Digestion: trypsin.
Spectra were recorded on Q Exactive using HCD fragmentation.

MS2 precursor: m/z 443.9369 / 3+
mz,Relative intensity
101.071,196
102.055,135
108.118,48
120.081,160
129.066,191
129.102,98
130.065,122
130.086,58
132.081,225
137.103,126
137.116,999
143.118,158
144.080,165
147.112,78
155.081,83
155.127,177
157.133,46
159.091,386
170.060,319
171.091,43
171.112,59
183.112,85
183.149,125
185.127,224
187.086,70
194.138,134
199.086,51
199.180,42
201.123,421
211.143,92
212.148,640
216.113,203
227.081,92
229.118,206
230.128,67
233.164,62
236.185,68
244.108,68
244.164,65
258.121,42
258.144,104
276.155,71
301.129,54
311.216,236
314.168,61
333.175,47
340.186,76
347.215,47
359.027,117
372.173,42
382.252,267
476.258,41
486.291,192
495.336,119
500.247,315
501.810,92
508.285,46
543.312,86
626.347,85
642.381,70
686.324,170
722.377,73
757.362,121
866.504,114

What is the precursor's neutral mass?
Applying (m/z − 1.00728) × 3 yields 1328.789 Da.

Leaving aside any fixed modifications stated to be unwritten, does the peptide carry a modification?
Yes. On the peptide: a heavy SILAC label on K4 and a heavy SILAC label on K12.

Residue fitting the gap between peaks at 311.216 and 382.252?
gap=71.036; residue=alanine (A); residue mass=71.037

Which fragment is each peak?
155.13 is y1, 212.15 is y2, 311.22 is y3, 382.25 is y4, 495.34 is y5, 866.50 is y8, 501.81 is y9++, 229.12 is b2, 722.38 is b6, 137.12 is y1-H2O, 194.14 is y2-H2O, 201.12 is a2, 372.17 is int. EEL, 508.29 is int. K[Label:13C(6)15N(2)]EEL, 102.06 is immonium E

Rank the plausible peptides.
#1 VEVK[Label:13C(6)15N(2)]EELLAVGK[Label:13C(6)15N(2)] (confidence 99%)

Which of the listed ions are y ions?
y1, y2, y3, y4, y5, y8 and y9.

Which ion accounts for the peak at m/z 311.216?
Peak at m/z 311.216, assigned y3: the last 3 residues (VGK), charge 1+.